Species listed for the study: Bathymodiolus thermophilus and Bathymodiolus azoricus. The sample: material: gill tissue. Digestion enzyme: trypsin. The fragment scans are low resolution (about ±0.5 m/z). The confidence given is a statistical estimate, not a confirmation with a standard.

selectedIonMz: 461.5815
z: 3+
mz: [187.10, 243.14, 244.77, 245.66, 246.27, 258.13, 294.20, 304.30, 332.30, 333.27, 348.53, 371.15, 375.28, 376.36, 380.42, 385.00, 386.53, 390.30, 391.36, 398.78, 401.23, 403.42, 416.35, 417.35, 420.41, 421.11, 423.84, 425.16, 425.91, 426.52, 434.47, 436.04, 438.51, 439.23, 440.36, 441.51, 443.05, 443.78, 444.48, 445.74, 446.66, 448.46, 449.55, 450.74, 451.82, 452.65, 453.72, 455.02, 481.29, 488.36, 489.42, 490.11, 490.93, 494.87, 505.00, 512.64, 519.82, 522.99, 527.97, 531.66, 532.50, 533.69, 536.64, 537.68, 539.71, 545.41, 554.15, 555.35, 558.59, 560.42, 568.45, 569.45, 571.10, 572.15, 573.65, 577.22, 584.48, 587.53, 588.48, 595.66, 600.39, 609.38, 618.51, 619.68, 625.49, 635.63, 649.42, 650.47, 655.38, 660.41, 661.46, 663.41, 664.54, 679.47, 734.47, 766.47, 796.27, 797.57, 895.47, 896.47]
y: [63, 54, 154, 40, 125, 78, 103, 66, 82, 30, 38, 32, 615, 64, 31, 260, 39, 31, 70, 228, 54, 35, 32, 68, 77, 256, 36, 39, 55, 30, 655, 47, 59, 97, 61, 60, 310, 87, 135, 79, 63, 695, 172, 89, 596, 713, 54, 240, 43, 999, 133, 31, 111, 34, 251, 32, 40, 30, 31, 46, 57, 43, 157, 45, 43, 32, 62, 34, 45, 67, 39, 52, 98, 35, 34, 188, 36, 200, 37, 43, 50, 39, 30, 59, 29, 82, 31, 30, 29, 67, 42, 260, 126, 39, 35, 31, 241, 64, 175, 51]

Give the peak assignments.
b2 at 243.14, y4++ at 244.77, y2 at 246.27, y5++ at 294.20, y3 at 375.28, y3 iso1 at 376.36, b6++ at 398.78, b7++ at 448.46, y4 at 488.36, y4 iso1 at 489.42, b8++ at 505.00, y9++ at 571.10, y5 at 587.53, y5 iso1 at 588.48, y10++ at 635.63, b5 at 649.42, y6 at 734.47, b7 at 895.47, b7 iso1 at 896.47

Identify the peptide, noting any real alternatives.
LEKDYFVLEAR (0.99)

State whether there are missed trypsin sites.
1 altogether: after K3.

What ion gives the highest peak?
That's y4 at m/z 488.36, in other words the last 4 residues (LEAR), charge 1+.

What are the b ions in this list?
b2, b5, b6, b7 and b8.